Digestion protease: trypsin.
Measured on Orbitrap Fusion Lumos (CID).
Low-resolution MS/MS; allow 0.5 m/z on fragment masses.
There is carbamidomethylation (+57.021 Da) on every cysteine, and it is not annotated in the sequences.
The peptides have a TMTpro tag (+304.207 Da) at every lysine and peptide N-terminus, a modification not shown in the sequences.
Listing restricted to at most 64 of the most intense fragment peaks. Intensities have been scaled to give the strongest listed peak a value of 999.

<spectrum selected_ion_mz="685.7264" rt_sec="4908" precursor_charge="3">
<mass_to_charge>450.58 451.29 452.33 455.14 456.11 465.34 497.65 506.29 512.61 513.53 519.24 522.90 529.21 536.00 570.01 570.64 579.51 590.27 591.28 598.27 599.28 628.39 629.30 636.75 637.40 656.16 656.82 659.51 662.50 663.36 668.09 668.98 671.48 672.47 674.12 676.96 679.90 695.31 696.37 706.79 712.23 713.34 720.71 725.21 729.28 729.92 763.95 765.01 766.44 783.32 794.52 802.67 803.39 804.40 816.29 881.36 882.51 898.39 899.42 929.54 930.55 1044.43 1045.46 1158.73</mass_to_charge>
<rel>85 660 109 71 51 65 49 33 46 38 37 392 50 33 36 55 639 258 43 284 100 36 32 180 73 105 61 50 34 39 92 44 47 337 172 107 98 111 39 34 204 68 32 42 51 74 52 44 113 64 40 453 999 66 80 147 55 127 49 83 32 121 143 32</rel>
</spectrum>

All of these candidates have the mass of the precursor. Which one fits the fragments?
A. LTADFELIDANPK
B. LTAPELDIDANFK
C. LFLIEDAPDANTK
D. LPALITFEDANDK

The answer is LTAPELDIDANFK, option B.

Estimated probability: 99%
Fragment ions:
mz,ion
803.39,b12^2
451.29,y1
579.51,b8^2
522.90,b7^2
672.47,b10^2
598.27,y2
590.27,b3
712.23,y3
636.75,b9^2
881.36,y5-17
898.39,y5
1044.43,b7
766.44,y4-17
695.31,y3-17
452.33,y1 M+1
599.28,y2 M+1
679.90,parent-18^3
929.54,b6
816.29,b5
713.34,y3 M+1
783.32,y4
882.51,y5-17 M+1
899.42,y5 M+1
591.28,b3 M+1
696.37,y3-17 M+1
519.24,b2
506.29,y6^2
930.55,b6 M+1